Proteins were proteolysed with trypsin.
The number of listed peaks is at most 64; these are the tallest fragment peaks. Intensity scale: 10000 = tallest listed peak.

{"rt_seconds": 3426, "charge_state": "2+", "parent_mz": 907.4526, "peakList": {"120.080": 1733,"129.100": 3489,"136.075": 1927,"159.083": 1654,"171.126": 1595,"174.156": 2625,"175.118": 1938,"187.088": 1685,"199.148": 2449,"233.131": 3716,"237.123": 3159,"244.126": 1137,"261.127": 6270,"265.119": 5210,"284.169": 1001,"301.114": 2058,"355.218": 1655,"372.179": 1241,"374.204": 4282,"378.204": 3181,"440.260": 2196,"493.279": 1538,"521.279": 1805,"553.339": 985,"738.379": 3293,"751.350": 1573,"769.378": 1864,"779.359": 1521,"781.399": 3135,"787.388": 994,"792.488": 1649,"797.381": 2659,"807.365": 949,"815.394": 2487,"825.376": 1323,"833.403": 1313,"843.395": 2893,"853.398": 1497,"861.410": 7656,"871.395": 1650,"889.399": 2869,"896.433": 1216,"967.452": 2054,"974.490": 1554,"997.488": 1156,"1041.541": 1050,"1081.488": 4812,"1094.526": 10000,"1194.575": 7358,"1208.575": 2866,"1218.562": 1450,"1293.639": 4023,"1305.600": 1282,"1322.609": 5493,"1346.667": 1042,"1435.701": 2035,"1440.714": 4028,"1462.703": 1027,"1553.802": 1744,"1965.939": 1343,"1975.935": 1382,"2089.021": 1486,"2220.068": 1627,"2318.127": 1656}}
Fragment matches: 175.12 is y1 +R, 738.38 is y6, 853.40 is y7 +D, 967.45 is y8 +N, 1081.49 is y9 +N, 1194.58 is y10 +L, 1293.64 is y11 +V, 1440.71 is y12 +F, 1553.80 is y13 +L, 261.13 is b2 +PY, 374.20 is b3 +L, 521.28 is b4 +F, 233.13 is a2, 493.28 is a4, 378.20 is internal YTI, 120.08 is immonium F, 136.08 is immonium Y
Putative peptide: PYLFVLNNDGYTIER
Assignment confidence: very likely
Lower-ranked matches: none
Modifications: none; Formula: C84H124N20O25; Calculated mass: 1812.9046 Da; Error: -7.7 ppm; Measured neutral mass: 1812.891 Da; Residues whose order the peaks leave open: P1-Y2, G10-E14